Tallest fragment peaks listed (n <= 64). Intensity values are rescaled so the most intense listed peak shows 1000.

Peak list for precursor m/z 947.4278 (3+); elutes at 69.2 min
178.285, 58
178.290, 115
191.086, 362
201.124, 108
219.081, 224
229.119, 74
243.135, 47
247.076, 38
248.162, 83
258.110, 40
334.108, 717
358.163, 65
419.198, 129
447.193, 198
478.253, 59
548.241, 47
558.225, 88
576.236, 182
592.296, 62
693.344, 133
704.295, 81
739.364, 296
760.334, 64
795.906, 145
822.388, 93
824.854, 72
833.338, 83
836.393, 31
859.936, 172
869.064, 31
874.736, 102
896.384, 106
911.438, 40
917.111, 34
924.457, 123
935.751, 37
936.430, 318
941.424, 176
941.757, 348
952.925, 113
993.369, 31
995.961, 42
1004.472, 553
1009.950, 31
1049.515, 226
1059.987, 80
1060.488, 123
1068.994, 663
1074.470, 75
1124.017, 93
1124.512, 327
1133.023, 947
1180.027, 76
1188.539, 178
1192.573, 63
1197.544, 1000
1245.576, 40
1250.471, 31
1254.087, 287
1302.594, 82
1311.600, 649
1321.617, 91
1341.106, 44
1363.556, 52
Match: SMDLEQEC(+57.02)EQLREE(+14.02)LNETNSE(+14.02)TK (confidence 0.85)
Calculated mass: 2839.2488 Da
Bond coverage: 19 of 22
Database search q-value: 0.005
Protein: DNA-directed RNA polymerase subunit beta' (rpoC, P0A8T8)
Protein positions: 191-213
Taxon: Escherichia coli
Precursor neutral mass: 2839.262 Da
Residues whose order the peaks leave open: S1-M2, S20-E21, T22-K23
Ion assignments:
* 191.086 = a_2
* 201.124 = internal DL-CO
* 219.081 = b_2
* 229.119 = internal DL
* 243.135 = internal LE
* 247.076 = internal MD
* 248.162 = y_2
* 258.110 = internal EQ
* 334.108 = b_3
* 358.163 = internal DLE
* 419.198 = a_4
* 447.193 = b_4
* 478.253 = y_4
* 548.241 = a_5
* 558.225 = b_5-H2O
* 576.236 = b_5
* 592.296 = y_5
* 693.344 = y_6
* 704.295 = b_6
* 739.364 = y_12^2
* 760.334 = b_12^2
* 795.906 = y_13^2
* 822.388 = y_7
* 824.854 = b_13^2
* 833.338 = b_7
* 836.393 = y_20^3
* 859.936 = y_14^2
* 874.736 = y_21^3
* 896.384 = b_14^2
* 924.457 = y_15^2
* 936.430 = y_8
* 941.424 = p-H2O^3
* 941.757 = p-NH3^3
* 952.925 = b_15^2
* 993.369 = b_8
* 995.961 = y_16-NH3^2
* 1004.472 = y_16^2
* 1009.950 = b_16^2
* 1049.515 = y_9
* 1059.987 = y_17-H2O^2
* 1060.488 = y_17-NH3^2
* 1068.994 = y_17^2
* 1074.470 = b_17^2
* 1124.017 = y_18-H2O^2
* 1124.512 = y_18-NH3^2
* 1133.023 = y_18^2
* 1188.539 = y_19-H2O^2
* 1192.573 = y_10
* 1197.544 = y_19^2
* 1245.576 = y_20-NH3^2
* 1250.471 = b_10
* 1254.087 = y_20^2
* 1302.594 = y_21-H2O^2
* 1311.600 = y_21^2
* 1321.617 = y_11
* 1363.556 = b_11

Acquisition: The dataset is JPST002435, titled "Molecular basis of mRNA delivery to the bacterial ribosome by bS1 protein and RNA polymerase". The sample derives from Escherichia coli. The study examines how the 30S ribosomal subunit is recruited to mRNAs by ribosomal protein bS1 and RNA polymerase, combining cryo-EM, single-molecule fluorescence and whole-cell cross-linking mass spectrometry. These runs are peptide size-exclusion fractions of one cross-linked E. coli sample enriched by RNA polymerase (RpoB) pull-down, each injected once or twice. Conditions of this sample: fraction: peptide SEC fraction 7. Cleavage enzyme: trypsin. Fragment spectra were generated by HCD and measured on Orbitrap Fusion Lumos.